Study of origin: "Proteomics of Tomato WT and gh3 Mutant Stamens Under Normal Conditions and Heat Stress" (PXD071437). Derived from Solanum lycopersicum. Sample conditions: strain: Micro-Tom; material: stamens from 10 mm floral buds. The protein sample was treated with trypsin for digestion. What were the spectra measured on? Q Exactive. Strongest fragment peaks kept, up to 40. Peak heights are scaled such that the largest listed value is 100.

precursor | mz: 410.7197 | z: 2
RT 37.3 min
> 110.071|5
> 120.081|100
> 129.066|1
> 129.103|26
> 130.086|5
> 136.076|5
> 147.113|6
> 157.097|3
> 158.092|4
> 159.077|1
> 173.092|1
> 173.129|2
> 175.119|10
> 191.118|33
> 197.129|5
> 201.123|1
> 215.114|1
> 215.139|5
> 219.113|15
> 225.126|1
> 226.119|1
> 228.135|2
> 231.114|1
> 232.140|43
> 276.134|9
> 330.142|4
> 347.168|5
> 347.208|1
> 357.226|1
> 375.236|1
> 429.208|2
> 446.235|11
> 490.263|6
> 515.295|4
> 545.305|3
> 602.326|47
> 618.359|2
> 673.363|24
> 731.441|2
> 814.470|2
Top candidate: FAGVVDGR, 99%
Modifications: none
Elemental formula: C36H57N11O11
Calculated mass: 819.4239 Da
Precursor error: +1.2 ppm
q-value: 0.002
Termini: one end was not made by the enzyme
What each peak is:
Imm-F	120.081
internal AG	129.066
internal GV-CO	129.103
internal GV	157.097
y1-NH3	158.092
y1	175.119
a2	191.118
y2-NH3	215.114
b2	219.113
internal AGV	228.135
y2	232.140
b3	276.134
y3-NH3	330.142
y3	347.168
y4-NH3	429.208
y4	446.235
y5	545.305
y6	602.326
y7	673.363